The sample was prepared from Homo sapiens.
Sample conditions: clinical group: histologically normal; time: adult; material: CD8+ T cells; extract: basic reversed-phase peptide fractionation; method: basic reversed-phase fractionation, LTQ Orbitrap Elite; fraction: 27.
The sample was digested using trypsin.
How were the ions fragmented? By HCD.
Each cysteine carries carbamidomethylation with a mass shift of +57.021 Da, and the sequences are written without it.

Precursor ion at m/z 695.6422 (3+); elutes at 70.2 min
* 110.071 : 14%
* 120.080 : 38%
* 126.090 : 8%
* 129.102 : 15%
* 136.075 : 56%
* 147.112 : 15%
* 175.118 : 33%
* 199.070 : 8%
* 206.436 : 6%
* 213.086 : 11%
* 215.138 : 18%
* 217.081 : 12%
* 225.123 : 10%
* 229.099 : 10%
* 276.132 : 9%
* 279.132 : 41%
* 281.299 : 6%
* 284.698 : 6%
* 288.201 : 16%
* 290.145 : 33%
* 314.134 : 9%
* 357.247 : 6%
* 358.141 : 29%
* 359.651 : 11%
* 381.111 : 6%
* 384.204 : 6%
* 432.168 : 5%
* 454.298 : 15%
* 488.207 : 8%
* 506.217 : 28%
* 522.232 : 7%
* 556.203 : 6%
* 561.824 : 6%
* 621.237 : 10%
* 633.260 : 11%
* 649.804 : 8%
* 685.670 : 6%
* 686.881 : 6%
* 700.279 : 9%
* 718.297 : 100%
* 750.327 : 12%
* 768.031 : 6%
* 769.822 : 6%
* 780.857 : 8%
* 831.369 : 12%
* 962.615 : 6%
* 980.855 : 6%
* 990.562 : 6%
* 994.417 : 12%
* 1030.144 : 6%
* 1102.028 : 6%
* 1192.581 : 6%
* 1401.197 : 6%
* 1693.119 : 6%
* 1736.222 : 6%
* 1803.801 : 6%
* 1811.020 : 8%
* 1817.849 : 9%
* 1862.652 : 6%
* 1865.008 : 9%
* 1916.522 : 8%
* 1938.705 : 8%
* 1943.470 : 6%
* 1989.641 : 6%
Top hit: ELSEPMEFQYLPDTDDR - 0.90
Elemental formula: C90H133N21O34S; Explained intensity: 55%; Species: Homo sapiens
What each peak is:
imm(F) 120.08
imm(Y) 136.08
y1 175.12
internal SE-H2O 199.07
internal PD 213.09
a2 215.14
internal SE 217.08
b2-H2O 225.12
internal PM 229.10
internal FQ 276.13
y2 290.15
internal SEP 314.13
internal EPM 358.14
y6 2+ 359.65
y4-H2O 488.21
y4 506.22
y5 621.24
y6-H2O 700.28
y6 718.30
y7 831.37